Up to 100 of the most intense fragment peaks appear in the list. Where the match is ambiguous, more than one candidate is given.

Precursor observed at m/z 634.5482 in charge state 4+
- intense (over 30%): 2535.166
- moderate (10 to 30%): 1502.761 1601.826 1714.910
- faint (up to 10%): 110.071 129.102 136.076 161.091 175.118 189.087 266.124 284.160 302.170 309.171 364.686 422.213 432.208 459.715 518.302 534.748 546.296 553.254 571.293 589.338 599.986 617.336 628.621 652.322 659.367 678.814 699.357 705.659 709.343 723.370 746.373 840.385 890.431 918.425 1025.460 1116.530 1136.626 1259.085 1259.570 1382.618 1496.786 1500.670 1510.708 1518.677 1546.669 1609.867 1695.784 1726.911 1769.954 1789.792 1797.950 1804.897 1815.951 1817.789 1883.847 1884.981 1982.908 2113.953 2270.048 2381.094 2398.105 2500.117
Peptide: unassigned

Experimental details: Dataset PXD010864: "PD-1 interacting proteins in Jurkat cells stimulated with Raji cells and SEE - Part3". Sample organism: Homo sapiens. Affinity purification-mass spectrometry of Twin-Strep-tagged PD-1 expressed in Jurkat T cells to define the PD-1 interactome after contact with Raji B cells, with or without PD-L1 and the superantigen SEE. Cells were lysed before or 2 and 5 min after contact, with untagged PD-1 Jurkat cells as specificity controls, in three biological replicates. The runs here are peak lists from data-dependent runs used for spectral library building. Experimental condition: strain: Jurkat T cells with Raji B cells; material: cell lysate; extract: Strep-Tactin affinity purification of PD-1 complexes. Proteins were subjected to digestion with trypsin. Data acquired on Orbitrap Fusion Lumos. Fragments with a clear isotope pattern were recalculated as singly charged ions.